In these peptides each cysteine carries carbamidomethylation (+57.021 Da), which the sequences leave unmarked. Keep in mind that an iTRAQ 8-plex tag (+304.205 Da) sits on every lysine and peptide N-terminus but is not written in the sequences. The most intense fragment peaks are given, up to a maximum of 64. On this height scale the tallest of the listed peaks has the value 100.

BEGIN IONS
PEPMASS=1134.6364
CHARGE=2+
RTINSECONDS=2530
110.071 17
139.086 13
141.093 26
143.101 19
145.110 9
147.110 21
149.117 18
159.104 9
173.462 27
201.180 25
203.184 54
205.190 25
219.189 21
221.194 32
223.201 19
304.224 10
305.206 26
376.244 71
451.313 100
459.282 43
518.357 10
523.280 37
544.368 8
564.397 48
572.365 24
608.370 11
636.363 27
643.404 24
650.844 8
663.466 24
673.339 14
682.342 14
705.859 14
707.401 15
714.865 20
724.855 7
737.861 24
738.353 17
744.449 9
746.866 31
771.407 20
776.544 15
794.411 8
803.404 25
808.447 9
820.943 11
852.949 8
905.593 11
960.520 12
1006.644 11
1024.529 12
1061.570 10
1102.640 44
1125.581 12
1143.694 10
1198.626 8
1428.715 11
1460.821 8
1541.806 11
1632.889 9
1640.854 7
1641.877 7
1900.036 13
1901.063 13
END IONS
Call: AM(+15.99)IATSETHTELVIK (confidence 0.99)
Chemical formula: C85[13C]14H170N24[15N]2O31S; Error: -3.3 ppm; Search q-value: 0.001; Neutral mass: 2267.258 Da
Identified fragments: 110.07 -> Imm-H; 376.24 -> b1; 451.31 -> y1; 459.28 -> b2-CH4SO; 523.28 -> b2; 564.40 -> y2; 572.37 -> y7^2; 608.37 -> a3; 636.36 -> b3; 643.40 -> b4-CH4SO; 663.47 -> y3; 673.34 -> b10-H2O^2; 682.34 -> b10^2; 707.40 -> b4; 737.86 -> b11-H2O^2; 744.45 -> b5-CH4SO; 746.87 -> b11^2; 776.54 -> y4; 794.41 -> b12-H2O^2; 803.40 -> b12^2; 808.45 -> b5; 852.95 -> b13^2; 905.59 -> y5; 960.52 -> b7-CH4SO; 1006.64 -> y6; 1024.53 -> b7; 1061.57 -> b8-CH4SO; 1102.64 -> p-CH4SO^2; 1125.58 -> b8; 1143.69 -> y7; 1198.63 -> b9-CH4SO; 1428.72 -> b11-CH4SO; 1460.82 -> y10; 1541.81 -> b12-CH4SO; 1632.89 -> y12

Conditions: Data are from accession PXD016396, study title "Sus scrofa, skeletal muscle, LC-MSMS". Derived from Sus scrofa domesticus. Weaned piglets were fed a control diet (1.31% lysine), a lysine-deficient diet (0.83%), or a lysine-deficient diet followed by rescue with the control level, to test whether satellite cells and the mTORC1 pathway mediate lysine-driven muscle growth. Longissimus dorsi muscle from day 28 was analysed by 8-plex iTRAQ proteomics, with the three diet groups multiplexed in each run. Recorded for this sample: run type: fraction series; strain: Duroc x Landrace x Large White crossbred; material: longissimus dorsi skeletal muscle; multiplexed diets: control (1.31% lysine), lysine deficiency (0.83% lysine), lysine rescue, pooled reference; fraction: 12. Protease for the digest: trypsin. Measured on Orbitrap Fusion (HCD).